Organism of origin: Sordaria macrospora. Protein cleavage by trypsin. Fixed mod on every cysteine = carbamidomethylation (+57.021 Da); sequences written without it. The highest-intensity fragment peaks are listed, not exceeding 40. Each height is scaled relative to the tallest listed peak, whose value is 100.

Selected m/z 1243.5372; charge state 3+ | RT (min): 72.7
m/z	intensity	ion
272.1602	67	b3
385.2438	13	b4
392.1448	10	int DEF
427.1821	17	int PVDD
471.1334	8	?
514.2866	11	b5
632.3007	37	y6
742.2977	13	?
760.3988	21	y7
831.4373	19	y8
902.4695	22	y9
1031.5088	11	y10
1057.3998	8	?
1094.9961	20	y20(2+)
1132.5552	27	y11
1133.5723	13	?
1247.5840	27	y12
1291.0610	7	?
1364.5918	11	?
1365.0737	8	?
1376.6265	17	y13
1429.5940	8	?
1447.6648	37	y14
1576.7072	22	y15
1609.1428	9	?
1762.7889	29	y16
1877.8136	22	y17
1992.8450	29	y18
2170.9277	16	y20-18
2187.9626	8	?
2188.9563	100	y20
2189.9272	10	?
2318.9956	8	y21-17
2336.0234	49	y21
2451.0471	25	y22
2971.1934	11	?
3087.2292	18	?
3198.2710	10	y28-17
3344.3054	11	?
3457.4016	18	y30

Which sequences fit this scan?
TAVLEEDDEFEDFPVDDWEAEDTEAAKGNNEAK, 0.99

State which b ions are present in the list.
b3, b4 and b5.

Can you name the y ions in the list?
y6, y7, y8, y9, y10, y11, y12, y13, y14, y15, y16, y17, y18, y20, y21, y22 and y30.

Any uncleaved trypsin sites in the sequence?
Yes, 1: after K27.